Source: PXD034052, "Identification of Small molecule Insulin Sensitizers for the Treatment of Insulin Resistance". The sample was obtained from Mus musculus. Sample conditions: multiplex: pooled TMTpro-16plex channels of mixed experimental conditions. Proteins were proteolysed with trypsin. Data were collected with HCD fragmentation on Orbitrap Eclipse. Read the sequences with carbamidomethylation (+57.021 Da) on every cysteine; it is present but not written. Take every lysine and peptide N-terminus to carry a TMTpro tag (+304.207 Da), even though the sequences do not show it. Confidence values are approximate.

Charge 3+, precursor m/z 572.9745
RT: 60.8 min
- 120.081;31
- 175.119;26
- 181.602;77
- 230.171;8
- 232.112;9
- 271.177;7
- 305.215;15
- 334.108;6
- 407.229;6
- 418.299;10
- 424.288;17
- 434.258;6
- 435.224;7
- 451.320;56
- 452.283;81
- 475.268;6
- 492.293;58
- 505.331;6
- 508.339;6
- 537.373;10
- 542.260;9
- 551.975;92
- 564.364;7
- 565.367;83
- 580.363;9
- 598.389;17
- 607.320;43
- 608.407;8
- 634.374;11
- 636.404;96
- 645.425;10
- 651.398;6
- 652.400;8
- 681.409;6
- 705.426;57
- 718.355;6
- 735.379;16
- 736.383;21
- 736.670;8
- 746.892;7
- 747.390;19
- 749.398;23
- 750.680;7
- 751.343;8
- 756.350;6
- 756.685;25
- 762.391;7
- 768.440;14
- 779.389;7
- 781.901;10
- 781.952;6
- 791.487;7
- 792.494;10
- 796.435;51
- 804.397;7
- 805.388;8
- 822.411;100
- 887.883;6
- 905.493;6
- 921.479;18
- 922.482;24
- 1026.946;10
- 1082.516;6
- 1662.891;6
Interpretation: FLACVSQDGFLR, probability 99%
Elemental formula: C71[13C]7H122N18[15N]2O21S
Calculated mass: 1715.8990 Da
Share of listed intensity explained: 52%
Measured neutral mass: 1715.902 Da
Interpreted peaks:
- 120.081;31 immonium F
- 175.119;26 y1
- 181.602;77 ?
- 230.171;8 ?
- 232.112;9 ?
- 271.177;7 y2-NH3
- 305.215;15 intact tag
- 334.108;6 ?
- 407.229;6 ?
- 418.299;10 ?
- 424.288;17 a1
- 434.258;6 ?
- 435.224;7 ?
- 451.320;56 ?
- 452.283;81 b1
- 475.268;6 y4-NH3
- 492.293;58 y4
- 505.331;6 ?
- 508.339;6 ?
- 537.373;10 a2
- 542.260;9 ?
- 551.975;92 ?
- 564.364;7 ?
- 565.367;83 b2
- 580.363;9 ?
- 598.389;17 ?
- 607.320;43 y5
- 608.407;8 a3
- 634.374;11 ?
- 636.404;96 b3
- 645.425;10 ?
- 651.398;6 ?
- 652.400;8 ?
- 681.409;6 ?
- 705.426;57 ?
- 718.355;6 y6-NH3
- 735.379;16 y6
- 736.383;21 ?
- 736.670;8 ?
- 746.892;7 ?
- 747.390;19 ?
- 749.398;23 ?
- 750.680;7 ?
- 751.343;8 ?
- 756.350;6 ?
- 756.685;25 ?
- 762.391;7 ?
- 768.440;14 a4
- 779.389;7 ?
- 781.901;10 ?
- 781.952;6 ?
- 791.487;7 ?
- 792.494;10 ?
- 796.435;51 b4
- 804.397;7 y7-H2O
- 805.388;8 y7-NH3
- 822.411;100 y7
- 887.883;6 ?
- 905.493;6 ?
- 921.479;18 y8
- 922.482;24 ?
- 1026.946;10 ?
- 1082.516;6 ?
- 1662.891;6 ?